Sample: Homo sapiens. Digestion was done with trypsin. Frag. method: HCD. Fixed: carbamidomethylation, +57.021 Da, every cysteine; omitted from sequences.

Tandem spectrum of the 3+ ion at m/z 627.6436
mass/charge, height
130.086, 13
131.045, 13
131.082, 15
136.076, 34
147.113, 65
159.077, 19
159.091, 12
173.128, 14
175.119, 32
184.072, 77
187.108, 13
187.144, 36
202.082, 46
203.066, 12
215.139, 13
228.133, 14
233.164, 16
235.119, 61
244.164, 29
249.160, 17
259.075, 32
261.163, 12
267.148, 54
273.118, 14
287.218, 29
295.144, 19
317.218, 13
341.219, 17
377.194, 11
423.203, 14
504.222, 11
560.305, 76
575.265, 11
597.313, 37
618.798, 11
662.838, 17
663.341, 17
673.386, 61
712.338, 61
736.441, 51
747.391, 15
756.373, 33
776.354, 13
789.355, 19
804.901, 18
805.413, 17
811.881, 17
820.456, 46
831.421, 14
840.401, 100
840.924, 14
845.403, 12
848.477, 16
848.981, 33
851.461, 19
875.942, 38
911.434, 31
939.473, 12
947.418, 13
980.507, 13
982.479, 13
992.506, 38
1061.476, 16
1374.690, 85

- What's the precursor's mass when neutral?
  With 1.00728 as the proton mass, (m/z − 1.00728) × 3 = 1879.909 Da.

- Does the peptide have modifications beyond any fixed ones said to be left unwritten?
  Yes. Reportable: carbamylation on the N-terminus.

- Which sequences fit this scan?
  [+43.0058]-SAAPHPGDIGDFINEGLK
Posterior probability: 99%
Lower-ranked matches: nothing close

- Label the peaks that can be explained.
  1374.690 -> y(13); 184.072 -> b(2)-H2O; 560.305 -> y(5); 147.113 -> y(1); 673.386 -> y(6); 820.456 -> y(7); 202.082 -> b(2); 992.506 -> y(9); 875.942 -> y(17)^2; 756.373 -> y(14)^2; 804.901 -> y(15)^2; 831.421 -> y(16)-H2O^2; 273.118 -> b(3); 131.045 -> b(1); 130.086 -> y(1)-NH3; 317.218 -> y(3); 377.194 -> int. AAPH; 504.222 -> int. PHPGD
Likely interfering peptide: FFQPTEM[+15.9949]AAQDFFQR [z=3] - 175.119 -> y(1); 295.144 -> b(2); 423.203 -> b(3); 597.313 -> y(4); 712.338 -> y(5); 840.401 -> y(6); 911.434 -> y(7); 982.479 -> y(8)